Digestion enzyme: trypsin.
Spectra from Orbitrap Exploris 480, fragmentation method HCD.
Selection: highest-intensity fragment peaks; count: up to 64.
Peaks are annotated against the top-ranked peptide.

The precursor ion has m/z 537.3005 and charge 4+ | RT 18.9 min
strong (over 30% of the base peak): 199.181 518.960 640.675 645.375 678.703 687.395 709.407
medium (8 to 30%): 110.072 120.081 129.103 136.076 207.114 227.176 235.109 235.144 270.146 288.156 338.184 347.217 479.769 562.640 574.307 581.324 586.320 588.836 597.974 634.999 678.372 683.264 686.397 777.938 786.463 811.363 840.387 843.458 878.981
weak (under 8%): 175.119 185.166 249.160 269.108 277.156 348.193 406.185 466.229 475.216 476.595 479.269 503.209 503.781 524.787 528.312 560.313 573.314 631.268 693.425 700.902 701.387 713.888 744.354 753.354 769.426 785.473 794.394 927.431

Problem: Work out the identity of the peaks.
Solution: 693.425 -> y5, 347.217 -> y5(2+), 503.781 -> y8(2+), 588.836 -> y10(2+), 645.375 -> y11(2+), 709.407 -> y12(2+), 777.938 -> y13(2+), 518.960 -> y13(3+), 843.458 -> y14(2+), 562.640 -> y14(3+), 878.981 -> y15(2+), 586.320 -> y15(3+), 640.675 -> y16(3+), 678.372 -> y17(3+), 227.176 -> b2, 129.103 -> y1-H2O, 700.902 -> y12-NH3(2+), 769.426 -> y13-NH3(2+), 574.307 -> b5-H2O, 199.181 -> a2, 207.114 -> YA-CO internal, 235.109 -> YA internal, 249.160 -> LY-CO internal, 269.108 -> MH internal, 277.156 -> LY internal, 348.193 -> LYA internal, 503.209 -> YAMH internal, 110.072 -> immonium H, 136.076 -> immonium Y, 678.703 -> y17(3+)+i

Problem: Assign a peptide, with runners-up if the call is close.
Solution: ILYAMHQLGLTPDRPHRK
Posterior probability: 99%

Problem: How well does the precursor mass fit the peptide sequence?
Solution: +4.6 ppm, based on a calculated m/z of 537.2980.